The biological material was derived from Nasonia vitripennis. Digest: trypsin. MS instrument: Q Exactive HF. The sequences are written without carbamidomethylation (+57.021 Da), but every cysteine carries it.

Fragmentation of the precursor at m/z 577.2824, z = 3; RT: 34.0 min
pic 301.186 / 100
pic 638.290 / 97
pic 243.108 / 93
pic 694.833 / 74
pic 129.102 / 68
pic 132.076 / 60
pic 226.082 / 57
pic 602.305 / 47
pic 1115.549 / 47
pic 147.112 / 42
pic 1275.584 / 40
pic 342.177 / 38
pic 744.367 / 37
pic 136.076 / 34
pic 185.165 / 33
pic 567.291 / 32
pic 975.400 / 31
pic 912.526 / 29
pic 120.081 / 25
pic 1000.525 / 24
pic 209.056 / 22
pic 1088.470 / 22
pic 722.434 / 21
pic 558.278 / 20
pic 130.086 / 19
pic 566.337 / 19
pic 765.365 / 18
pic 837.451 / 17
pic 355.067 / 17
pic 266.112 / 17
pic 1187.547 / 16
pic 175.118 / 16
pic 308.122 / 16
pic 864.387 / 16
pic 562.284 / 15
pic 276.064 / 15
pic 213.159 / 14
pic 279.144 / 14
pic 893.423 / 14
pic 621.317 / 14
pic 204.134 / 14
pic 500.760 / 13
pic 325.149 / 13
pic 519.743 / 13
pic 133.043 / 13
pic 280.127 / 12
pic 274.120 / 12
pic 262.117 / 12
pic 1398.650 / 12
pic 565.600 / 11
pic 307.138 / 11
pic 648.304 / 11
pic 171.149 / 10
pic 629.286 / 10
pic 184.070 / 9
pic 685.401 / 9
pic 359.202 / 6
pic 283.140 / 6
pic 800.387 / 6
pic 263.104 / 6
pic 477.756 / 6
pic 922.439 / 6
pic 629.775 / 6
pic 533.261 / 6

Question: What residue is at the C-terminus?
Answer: The residue is lysine (K).

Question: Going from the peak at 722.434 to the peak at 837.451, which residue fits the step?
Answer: Delta = 115.017; match: aspartate (D) (residue mass 115.027).

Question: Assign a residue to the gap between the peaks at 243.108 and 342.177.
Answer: The interval measures 99.069 and matches valine (V), residue mass 99.068.

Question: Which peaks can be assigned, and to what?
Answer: y1 at 147.11 | y2 at 204.13 | y3 at 301.19 | y6 at 566.34 | y7 at 722.43 | y8 at 837.45 | y9 at 1000.53 | y9++ at 500.76 | y10 at 1115.55 | y10++ at 558.28 | y11 at 1275.58 | y11++ at 638.29 | y12++ at 694.83 | y13++ at 744.37 | b2 at 243.11 | b3 at 342.18 | y1-H2O at 129.10 | y1-NH3 at 130.09 | y11-H2O++ at 629.29 | y11-NH3++ at 629.78 | b2-NH3 at 226.08 | b3-NH3 at 325.15 | internal-VI-CO at 185.17 | internal-VI at 213.16 | internal-IC at 274.12 | internal-CD at 276.06 | Imm-C(cam) at 133.04 | Imm-Y at 136.08

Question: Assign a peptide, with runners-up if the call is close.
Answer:
1. NQVICDYDRPPAPGK | 99%

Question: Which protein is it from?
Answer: Sodium/potassium-transporting ATPase subunit beta-2 (100120601, A0A7M7G5S3), residues 151 to 165.